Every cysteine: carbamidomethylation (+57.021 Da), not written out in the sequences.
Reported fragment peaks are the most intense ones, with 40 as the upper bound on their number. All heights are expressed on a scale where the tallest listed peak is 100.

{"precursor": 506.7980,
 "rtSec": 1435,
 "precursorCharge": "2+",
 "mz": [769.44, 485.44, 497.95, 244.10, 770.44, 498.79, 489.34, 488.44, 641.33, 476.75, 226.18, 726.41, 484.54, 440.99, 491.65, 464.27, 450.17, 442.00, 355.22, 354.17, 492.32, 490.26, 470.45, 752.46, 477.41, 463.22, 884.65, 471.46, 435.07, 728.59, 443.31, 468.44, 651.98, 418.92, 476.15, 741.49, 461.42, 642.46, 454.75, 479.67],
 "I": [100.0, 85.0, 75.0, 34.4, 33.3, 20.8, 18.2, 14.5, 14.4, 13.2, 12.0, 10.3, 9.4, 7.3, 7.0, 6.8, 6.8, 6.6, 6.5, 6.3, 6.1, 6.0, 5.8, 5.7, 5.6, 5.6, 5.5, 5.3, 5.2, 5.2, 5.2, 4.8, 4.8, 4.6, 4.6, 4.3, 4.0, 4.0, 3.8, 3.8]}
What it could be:
- (carb)-QIRTVQPK, probability 0.85
Calculated mass: 1011.5825 Da; Precursor mass error: -1.1 ppm; Share of listed intensity explained: 51%; Backbone bonds with an ion: 3 of 7; Protein: Dimodular nonribosomal peptide synthase (dhbF, P45745); Neutral mass: 1011.581 Da; Residues whose order the peaks leave open: Q1-I2, R3-V5, P7-K8
Identified fragments:
* 769.44 = b6
* 497.95 = parent-H2O^2+
* 244.10 = y2
* 770.44 = b6 iso1
* 641.33 = b5
* 226.18 = y2-H2O
* 355.22 = y3-NH3
* 354.17 = y3-H2O
* 752.46 = b6-NH3
* 728.59 = y6
* 741.49 = a6
* 642.46 = b5 iso1

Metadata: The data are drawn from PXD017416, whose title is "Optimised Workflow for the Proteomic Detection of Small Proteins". The material is from Bacillus subtilis subsp. subtilis str. 168. Experimental condition: strain: 168 trp+; material: cells; extract: Lys-C digest; method: LTQ Orbitrap Elite, CID. Fragmentation by CID. Low-resolution MS/MS; allow 0.5 m/z on fragment masses.